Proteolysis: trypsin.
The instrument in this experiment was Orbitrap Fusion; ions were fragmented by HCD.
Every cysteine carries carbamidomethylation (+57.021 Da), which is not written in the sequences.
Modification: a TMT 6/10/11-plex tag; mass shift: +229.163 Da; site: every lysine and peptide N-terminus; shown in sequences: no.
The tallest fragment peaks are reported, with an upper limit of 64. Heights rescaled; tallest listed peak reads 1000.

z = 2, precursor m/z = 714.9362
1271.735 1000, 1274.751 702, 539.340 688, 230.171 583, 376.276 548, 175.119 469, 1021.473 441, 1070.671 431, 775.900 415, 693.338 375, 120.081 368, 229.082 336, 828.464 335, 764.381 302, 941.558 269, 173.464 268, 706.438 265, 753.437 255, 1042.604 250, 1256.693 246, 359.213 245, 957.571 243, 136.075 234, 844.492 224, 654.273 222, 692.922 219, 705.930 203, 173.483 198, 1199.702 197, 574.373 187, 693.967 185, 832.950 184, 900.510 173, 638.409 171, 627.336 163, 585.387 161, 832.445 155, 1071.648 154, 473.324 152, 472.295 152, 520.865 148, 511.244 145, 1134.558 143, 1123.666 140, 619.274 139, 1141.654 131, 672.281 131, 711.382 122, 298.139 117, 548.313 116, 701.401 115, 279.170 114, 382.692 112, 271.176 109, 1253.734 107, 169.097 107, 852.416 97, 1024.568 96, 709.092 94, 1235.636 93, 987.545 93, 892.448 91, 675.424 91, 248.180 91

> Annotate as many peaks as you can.
cleaved tag: 230.171
y(1): 175.119
y(9): 1070.671
b(5): 828.464
b(6): 941.558
p-H2O 2+ M+1: 706.438
b(7): 1042.604
b(1): 359.213
y(8): 957.571
y(7): 844.492
p-H2O 2+: 705.930
b(3): 585.387
b(2): 472.295
b(8)-H2O: 1123.666
b(8): 1141.654
y(2)-NH3: 271.176
b(7)-H2O: 1024.568

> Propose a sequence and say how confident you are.
ELIENLTVLR (secure)

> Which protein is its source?
Glucose-6-phosphate 1-dehydrogenase (CHLRE_08g378150v5, A0A2K3DHV5), residues 285 to 294.

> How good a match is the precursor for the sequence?
The computed m/z is 714.9348; the error is therefore +1.9 ppm.